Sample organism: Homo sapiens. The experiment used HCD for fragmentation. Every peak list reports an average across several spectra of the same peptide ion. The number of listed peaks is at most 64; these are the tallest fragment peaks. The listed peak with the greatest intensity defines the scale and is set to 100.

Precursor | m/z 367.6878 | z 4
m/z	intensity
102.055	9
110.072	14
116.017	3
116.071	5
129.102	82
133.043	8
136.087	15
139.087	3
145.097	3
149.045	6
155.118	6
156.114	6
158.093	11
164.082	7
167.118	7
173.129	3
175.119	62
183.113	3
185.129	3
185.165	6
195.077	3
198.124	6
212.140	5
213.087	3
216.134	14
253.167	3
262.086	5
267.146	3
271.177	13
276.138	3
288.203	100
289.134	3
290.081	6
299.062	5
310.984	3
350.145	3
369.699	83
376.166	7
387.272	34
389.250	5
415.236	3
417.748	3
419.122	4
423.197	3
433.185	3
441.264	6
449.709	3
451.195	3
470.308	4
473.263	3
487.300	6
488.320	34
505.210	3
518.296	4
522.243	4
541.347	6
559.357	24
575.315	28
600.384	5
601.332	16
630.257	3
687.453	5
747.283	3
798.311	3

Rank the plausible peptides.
{"SKC(+57.02)EEM(+15.99)KATVIR": 0.99}

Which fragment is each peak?
immonium E	102.055
immonium C(cam)	133.043
y1-17	158.093
y1	175.119
b2-18	198.124
b2	216.134
C(+57.02)E-28 internal	262.086
y2-17	271.177
M(+15.99)K internal	276.138
y2	288.203
KC(+57.02) internal	289.134
C(+57.02)E internal	290.081
b3	376.166
y3	387.272
y7^2	417.748
C(+57.02)EE internal	419.122
y4-18	470.308
y8-18^2	473.263
y4	488.320
b4	505.210
y5-18	541.347
y5	559.357
y6	687.453